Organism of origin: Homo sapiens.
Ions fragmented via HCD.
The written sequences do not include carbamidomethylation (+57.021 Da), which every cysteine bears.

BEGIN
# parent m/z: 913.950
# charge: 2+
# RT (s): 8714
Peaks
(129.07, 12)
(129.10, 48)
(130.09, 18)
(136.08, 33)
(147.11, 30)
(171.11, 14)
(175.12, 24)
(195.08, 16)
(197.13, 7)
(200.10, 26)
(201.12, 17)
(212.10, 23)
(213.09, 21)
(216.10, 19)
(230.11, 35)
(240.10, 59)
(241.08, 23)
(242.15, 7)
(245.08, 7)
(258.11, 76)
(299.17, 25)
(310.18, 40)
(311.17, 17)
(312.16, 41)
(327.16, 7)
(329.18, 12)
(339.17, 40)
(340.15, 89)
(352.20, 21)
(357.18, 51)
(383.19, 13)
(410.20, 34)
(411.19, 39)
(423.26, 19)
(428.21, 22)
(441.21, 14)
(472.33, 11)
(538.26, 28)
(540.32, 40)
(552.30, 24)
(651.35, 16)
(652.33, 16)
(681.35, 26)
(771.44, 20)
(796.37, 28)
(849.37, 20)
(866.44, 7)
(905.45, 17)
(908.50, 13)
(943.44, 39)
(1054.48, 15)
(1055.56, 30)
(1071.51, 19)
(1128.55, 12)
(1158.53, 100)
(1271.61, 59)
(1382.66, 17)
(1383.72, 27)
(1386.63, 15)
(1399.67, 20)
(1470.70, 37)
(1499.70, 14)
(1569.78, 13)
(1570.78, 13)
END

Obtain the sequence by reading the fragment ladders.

The neutral mass of the precursor (m/z 913.950, 2+) is 1825.885 Da.

The y ions, taken from the C-terminus, build up from water plus a proton (19.018):
y1 147.11: +128.09 = K
y2 310.18: +163.07 = Y
y3 423.26: +113.08 = L/I
y4 552.30: +129.04 = E
y5 681.35: +129.05 = E
y6 796.37: +115.02 = D
y7 943.44: +147.07 = F
y8 1071.51: +128.07 = Q
y9 1158.53: +87.02 = S
y10 1271.61: +113.08 = L/I
y11 1399.67: +128.06 = Q
y12 1470.70: +71.03 = A
y13 1569.78: +99.08 = V
Last y ion to MH+: 257.11 = a gap consistent with A + W, or E + Q

b series from the N-terminal end, starting value H+ (1.007):
b2 258.11: +257.10 = a gap consistent with A + W, or C(+57.02) + P, or E + Q
b3 357.18: +99.07 = V
b4 428.21: +71.03 = A

That gives [257.10 Da]VAQLSQFDEELYK; these steps do not settle the rest. L is written for L/I.

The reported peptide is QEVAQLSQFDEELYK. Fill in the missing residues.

257.10 = QE (calculated 257.101)
Peptide mass: 1825.873 Da (calculated).

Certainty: 99%
Labelled peaks: 1158.53 (y9) | 340.15 (b3-NH3) | 258.11 (b2) | 240.10 (b2-H2O) | 1271.61 (y10) | 357.18 (b3) | 129.10 (y1-H2O) | 310.18 (y2) | 339.17 (b3-H2O) | 411.19 (b4-NH3) | 943.44 (y7) | 1470.70 (y12) | 230.11 (a2) | 410.20 (b4-H2O) | 136.08 (imm. Y) | 147.11 (y1) | 796.37 (y6) | 538.26 (b5-H2O) | 681.35 (y5) | 200.10 (int(AQ)) | 299.17 (int(VAQ)) | 552.30 (y4) | 241.08 (b2-NH3) | 428.21 (b4) | 1399.67 (y11) | 1071.51 (y8) | 423.26 (y3) | 216.10 (int(SQ)) | 130.09 (y1-NH3) | 201.12 (int(LS)) | 1382.66 (y11-NH3) | 652.33 (b6-NH3) | 651.35 (b6-H2O) | 1054.48 (y8-NH3) | 1499.70 (b13-H2O) | 171.11 (int(VA)) | 1570.78 (y13 M+1) | 1569.78 (y13) | 329.18 (a3) | 242.15 (int(QL)) | 245.08 (int(DE)) | 866.44 (b8-H2O)